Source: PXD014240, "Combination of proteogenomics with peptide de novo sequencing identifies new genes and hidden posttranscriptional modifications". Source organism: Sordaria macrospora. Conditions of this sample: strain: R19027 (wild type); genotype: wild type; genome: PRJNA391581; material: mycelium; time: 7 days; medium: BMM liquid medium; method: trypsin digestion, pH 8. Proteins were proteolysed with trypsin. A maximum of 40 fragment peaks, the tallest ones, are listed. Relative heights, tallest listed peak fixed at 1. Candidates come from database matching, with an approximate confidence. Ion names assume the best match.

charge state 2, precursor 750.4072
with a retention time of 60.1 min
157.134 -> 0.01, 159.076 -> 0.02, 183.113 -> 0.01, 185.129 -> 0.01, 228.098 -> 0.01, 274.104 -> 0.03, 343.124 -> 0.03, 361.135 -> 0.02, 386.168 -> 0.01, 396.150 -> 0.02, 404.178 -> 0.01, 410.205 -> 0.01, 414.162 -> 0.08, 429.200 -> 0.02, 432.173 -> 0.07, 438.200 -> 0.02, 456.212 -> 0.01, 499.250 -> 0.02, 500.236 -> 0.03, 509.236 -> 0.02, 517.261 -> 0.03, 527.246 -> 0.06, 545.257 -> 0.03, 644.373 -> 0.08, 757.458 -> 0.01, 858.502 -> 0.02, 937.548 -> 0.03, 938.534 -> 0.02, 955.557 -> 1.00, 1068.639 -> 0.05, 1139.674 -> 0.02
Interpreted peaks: 644.373 y6+; 757.458 y7+ +L; 858.502 y8+ +T; 955.557 y9+ +P; 1068.639 y10+ +I; 1139.674 y11+ +A; 159.076 b2+ +GT; 361.135 b4+ +SD; 432.173 b5+ +A; 545.257 b6+ +I; 937.548 y9-H2O+; 938.534 y9-NH3+; 228.098 b3-H2O+; 343.124 b4-H2O+; 414.162 b5-H2O+; 527.246 b6-H2O+; 404.178 a5+; 517.261 a6+; 157.134 internal-AI-CO; 185.129 internal-AI; 274.104 internal-SDA
Top hit: GTSDAIPTLPSVVSR
Conf.: 99%
Modified residues: none | Monoisotopic mass: 1498.7991 Da | Mass error: +0.5 ppm | Backbone bonds with an ion: 7 of 14 | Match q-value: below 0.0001 | Order taken from the database: G1-T2, S3-D4, P10-R15